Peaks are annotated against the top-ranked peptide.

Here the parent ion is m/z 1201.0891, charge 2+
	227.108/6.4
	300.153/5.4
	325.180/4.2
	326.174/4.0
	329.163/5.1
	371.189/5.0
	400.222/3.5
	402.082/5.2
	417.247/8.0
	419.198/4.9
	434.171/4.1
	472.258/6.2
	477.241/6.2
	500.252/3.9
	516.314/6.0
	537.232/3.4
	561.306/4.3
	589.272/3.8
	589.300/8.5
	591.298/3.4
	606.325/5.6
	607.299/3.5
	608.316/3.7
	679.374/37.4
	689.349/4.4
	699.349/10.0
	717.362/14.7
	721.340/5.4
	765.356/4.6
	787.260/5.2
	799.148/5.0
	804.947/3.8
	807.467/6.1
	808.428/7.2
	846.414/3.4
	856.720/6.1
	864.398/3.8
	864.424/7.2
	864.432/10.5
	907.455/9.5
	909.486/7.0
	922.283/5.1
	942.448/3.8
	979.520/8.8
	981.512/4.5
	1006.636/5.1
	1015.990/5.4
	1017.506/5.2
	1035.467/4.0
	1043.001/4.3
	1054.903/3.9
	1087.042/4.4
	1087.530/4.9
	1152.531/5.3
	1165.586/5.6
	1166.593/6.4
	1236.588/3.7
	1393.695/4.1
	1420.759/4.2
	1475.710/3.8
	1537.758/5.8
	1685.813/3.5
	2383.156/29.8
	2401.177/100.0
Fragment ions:
- y3, 417.247
- y4, 516.314
- y5, 679.374
- y8, 979.520
- y10, 1165.586
- y12, 1393.695
- y14, 1537.758
- y17 2+, 942.448
- y18 2+, 1015.990
- y20 2+, 1087.042
- b3, 300.153
- b4, 371.189
- b6, 589.300
- b7, 717.362
- b8, 864.424
- b12, 1236.588
- y3-NH3, 400.222
- y19-NH3 2+, 1043.001
- b5-H2O, 500.252
- b7-H2O, 699.349
- b8-H2O, 846.414
- a6, 561.306
- precursor, 2401.177
- y10 isotope, 1166.593
ID: EVAAFAQFGSDLDAATQYVLER
Confidence in the match: confident, 99%
Modifications: none; Formula: C107H161N27O36; Calculated mass: 2400.1598 Da; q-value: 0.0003; Taxon: Chlamydomonas reinhardtii; Precursor neutral mass: 2400.164 Da; Residues whose order the peaks leave open: E1-V2, G9-S10, D11-L12, D13-A14, A15-Q17, L20-R22

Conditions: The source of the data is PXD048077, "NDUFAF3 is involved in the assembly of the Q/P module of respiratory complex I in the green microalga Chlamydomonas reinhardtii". The analysed material came from Chlamydomonas reinhardtii. Experimental condition: material: purified mitochondria; extract: immunoprecipitation eluate. The protease here was trypsin. The experiment used Q Exactive as its mass spectrometer.